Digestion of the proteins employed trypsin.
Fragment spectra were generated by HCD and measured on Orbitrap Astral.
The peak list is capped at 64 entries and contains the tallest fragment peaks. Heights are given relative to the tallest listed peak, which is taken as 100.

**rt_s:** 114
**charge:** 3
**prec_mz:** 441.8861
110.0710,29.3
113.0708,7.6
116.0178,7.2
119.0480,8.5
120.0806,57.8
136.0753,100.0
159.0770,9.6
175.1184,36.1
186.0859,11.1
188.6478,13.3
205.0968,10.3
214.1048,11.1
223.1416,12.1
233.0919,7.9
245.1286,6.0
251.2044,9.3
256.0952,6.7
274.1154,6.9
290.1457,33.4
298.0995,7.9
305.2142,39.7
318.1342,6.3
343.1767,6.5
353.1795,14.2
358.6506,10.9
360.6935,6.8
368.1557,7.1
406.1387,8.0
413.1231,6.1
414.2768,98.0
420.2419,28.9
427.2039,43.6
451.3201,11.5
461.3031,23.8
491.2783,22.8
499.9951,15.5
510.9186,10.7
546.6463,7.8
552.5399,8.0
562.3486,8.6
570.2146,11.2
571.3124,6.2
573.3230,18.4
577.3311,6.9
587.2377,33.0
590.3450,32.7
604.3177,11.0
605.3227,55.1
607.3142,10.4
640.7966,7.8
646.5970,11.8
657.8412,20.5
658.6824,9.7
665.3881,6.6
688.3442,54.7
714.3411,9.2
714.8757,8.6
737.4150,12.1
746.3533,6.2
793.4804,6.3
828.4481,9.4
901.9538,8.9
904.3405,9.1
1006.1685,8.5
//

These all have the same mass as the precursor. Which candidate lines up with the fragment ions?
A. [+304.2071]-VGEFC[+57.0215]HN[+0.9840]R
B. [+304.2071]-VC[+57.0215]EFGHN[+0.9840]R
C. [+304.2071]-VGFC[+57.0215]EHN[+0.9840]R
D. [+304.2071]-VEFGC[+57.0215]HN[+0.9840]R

Result: A, [+304.2071]-VGEFC[+57.0215]HN[+0.9840]R. The b and y ion matches total 8 for A, 4 for B, 5 for C and 6 for D.

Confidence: 99%
Matched peaks: 175.1184 (y1) | 290.1457 (y2) | 427.2039 (y3) | 214.1048 (y3^2) | 587.2377 (y4) | 461.3031 (b2) | 590.3450 (b3) | 737.4150 (b4) | 562.3486 (a3) | 413.1231 (internal-C[+57.0215]HN[+0.9840]) | 110.0710 (H immonium) | 120.0806 (F immonium) | 305.2142 (whole tag)